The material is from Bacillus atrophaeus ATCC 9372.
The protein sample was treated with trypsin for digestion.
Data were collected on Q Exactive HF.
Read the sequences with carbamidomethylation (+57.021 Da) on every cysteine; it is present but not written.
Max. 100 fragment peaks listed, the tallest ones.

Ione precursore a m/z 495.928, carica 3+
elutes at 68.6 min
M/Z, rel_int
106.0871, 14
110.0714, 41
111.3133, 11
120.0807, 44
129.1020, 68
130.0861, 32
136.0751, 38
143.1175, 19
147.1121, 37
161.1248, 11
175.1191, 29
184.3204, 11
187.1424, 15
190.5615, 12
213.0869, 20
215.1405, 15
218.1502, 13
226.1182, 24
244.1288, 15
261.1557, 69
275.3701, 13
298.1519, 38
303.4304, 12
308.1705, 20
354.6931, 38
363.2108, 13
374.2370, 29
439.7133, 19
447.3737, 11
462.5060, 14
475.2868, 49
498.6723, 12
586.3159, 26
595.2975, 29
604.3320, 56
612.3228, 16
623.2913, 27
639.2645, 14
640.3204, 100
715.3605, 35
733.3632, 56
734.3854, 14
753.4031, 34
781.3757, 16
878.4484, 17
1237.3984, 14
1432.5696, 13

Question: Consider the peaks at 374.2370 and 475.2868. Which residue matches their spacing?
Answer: The interval measures 101.0498 and matches threonine (T), residue mass 101.0477.

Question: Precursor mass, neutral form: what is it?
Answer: 1484.762 Da = 3 × (m/z − 1.00728).

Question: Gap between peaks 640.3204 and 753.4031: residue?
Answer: Subtraction gives 113.0827, which matches the residue mass of leucine or isoleucine (L/I) (113.0841).

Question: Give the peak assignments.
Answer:
y1 147.1121
y2 261.1557
y3 374.2370
y4 475.2868
y5 604.3320
y6 733.3632
b3 308.1705
b6 640.3204
b7 753.4031
y1-H2O 129.1020
y1-NH3 130.0861
y2-NH3 244.1288
y5-H2O 586.3159
y6-H2O 715.3605
b6-NH3 623.2913
a2 143.1175
a6 612.3228
internal TL-CO 187.1424
internal TL 215.1405
Imm-H 110.0714
Imm-F 120.0807

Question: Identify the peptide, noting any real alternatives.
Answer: IGHFANIEETLNK, probability 99%